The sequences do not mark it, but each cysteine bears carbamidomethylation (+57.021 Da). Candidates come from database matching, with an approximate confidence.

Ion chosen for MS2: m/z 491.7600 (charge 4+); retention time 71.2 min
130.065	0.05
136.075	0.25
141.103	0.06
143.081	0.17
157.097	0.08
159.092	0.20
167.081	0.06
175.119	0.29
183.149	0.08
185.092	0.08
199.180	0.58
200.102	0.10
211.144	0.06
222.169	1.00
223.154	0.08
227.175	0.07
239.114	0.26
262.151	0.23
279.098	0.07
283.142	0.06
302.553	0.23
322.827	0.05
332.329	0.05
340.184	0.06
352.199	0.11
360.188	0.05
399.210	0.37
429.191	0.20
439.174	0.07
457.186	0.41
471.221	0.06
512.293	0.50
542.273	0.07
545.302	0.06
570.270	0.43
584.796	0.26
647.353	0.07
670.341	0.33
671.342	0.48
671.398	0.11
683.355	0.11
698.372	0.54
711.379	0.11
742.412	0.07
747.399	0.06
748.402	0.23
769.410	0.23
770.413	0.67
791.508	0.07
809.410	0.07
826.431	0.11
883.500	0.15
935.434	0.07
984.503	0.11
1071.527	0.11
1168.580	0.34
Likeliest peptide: IISMTHIPSGTQWLHSR (confidence 99%)
Mods: none
Calculated monoisotopic mass: 1963.0098 Da
Explained intensity: 41%
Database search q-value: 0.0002
Protein's organism: Cajanus cajan
Observed mass: 1963.011 Da
Stretches of unproven order: S3-H6, G10-T11
Peak labels: 175.119 -> y1; 262.151 -> y2; 399.210 -> y3; 512.293 -> y4; 698.372 -> y5; 826.431 -> y6; 984.503 -> y8; 1071.527 -> y9; 1168.580 -> y10; 584.796 -> y10(2+); 227.175 -> b2; 683.355 -> b6; 809.410 -> y6-NH3; 199.180 -> a2; 352.199 -> THI internal; 457.186 -> SMTH internal; 471.221 -> PSGTQ internal; 159.092 -> imm(W)

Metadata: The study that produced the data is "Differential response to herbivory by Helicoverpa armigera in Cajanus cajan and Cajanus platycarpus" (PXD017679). Source organism: Cajanus cajan. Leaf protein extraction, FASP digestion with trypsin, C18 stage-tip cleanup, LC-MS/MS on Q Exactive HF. Recorded for this sample: material: leaf. Proteolytic enzyme: trypsin. The data come from Q Exactive HF.